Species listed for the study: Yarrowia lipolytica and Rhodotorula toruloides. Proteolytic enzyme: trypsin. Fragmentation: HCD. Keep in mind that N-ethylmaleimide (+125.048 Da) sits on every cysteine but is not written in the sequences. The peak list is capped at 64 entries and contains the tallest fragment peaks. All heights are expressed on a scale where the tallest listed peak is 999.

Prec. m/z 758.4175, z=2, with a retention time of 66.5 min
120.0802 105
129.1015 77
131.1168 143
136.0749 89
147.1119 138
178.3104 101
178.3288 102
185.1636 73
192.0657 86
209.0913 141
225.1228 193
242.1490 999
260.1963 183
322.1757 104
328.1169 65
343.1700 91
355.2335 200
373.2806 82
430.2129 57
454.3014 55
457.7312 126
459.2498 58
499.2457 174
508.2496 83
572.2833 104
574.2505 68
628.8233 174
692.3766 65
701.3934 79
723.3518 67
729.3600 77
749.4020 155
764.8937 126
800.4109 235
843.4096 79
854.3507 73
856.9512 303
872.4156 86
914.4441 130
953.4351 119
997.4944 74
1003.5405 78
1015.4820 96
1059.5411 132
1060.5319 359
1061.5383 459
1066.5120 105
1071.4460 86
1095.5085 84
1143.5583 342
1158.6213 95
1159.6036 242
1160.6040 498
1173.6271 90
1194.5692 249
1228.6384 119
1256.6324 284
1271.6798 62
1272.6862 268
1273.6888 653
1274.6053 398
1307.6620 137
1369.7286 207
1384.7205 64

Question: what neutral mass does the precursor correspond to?
Subtract 1.00728 from the m/z and multiply the result by 2: 1514.820 Da.

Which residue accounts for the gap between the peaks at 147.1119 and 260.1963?
The spacing comes out at 113.0844. That corresponds to leucine or isoleucine (L/I), residue mass 113.0841.

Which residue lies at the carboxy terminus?
Residue: lysine (K).

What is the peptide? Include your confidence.
- RADSWLNATQILK (99%)

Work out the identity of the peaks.
129.1015 y1-H2O; 147.1119 y1; 260.1963 y2; 343.1700 b3; 355.2335 internal-QIL; 373.2806 y3; 430.2129 b4; 457.7312 b8^2; 499.2457 b9-H2O^2; 508.2496 b9^2; 572.2833 b10^2; 628.8233 b11^2; 729.3600 b6; 749.4020 parent-H2O^2; 843.4096 b7; 914.4441 b8; 997.4944 b9-H2O; 1015.4820 b9; 1143.5583 b10; 1228.6384 a11; 1256.6324 b11; 1271.6798 y11-NH3; 1369.7286 b12

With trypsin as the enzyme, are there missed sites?
1, after R1.

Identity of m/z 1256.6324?
The signal at m/z 1256.6324 corresponds to b11, namely the first 11 residues (RADSWLNATQI), charge 1+.

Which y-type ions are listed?
y1, y2 and y3.